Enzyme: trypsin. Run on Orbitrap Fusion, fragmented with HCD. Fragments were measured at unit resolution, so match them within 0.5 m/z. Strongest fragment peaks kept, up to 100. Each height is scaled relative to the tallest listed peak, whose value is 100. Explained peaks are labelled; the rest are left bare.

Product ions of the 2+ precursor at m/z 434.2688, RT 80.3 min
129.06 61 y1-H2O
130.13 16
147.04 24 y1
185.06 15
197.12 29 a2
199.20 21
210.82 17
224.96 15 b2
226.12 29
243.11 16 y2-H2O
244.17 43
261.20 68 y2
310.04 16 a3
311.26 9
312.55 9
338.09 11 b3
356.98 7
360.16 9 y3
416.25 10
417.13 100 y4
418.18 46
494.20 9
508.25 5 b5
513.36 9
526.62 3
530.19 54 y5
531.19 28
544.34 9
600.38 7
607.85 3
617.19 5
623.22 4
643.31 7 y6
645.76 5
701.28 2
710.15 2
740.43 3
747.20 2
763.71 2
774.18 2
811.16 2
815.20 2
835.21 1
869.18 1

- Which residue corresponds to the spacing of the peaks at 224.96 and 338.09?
  That is a gap of 113.13, so it matches leucine or isoleucine (L/I) (residue mass 113.08).

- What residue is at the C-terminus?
  Residue: lysine (K).

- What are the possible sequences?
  {"(-17.03)-QLIIGVNK": "secure"}

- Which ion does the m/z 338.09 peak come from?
  The ion b3 gives the peak at m/z 338.09; it corresponds to the first 3 residues (QLI), charge 1+.